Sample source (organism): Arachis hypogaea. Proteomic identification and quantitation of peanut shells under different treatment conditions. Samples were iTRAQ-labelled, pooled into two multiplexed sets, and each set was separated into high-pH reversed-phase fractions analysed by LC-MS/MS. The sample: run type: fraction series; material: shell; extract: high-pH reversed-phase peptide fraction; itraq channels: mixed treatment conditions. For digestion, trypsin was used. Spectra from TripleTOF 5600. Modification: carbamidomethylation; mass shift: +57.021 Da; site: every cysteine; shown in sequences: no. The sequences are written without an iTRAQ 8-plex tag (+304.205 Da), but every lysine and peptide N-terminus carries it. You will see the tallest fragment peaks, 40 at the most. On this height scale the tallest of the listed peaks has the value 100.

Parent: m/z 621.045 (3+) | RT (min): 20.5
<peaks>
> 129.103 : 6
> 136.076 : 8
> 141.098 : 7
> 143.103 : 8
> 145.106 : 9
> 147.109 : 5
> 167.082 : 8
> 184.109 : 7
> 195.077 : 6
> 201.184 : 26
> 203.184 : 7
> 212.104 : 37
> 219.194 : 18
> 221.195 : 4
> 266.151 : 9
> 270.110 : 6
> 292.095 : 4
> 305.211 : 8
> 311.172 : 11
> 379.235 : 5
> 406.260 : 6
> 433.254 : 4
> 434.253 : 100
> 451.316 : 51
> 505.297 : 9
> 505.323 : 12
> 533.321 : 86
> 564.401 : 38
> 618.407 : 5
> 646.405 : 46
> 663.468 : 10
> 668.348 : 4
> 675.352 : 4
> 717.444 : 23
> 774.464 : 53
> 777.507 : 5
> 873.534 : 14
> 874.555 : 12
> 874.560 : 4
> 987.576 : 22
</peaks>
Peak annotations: internal NP-CO (184.109), internal NP (212.104), tag ion (305.211), internal VNP (311.172), a1 (406.260), b1 (434.253), y1 (451.316), a2 (505.323), b2 (533.321), y2 (564.401), a3 (618.407), b3 (646.405), y3 (663.468), b4 (717.444), b5 (774.464), y4 (777.507), b6 (873.534), y5 (874.560), b7 (987.576)
Rank 1: EVIAGVNPNVIK (99%)
Mods: only the fixed ones
Elemental formula: C70[13C]14H145N21[15N]2O23
Calculated monoisotopic mass: 1860.1294 Da
Cleavages seen: 11 of 11
Precursor neutral mass: 1860.113 Da
Order not fixed by the main ion series: none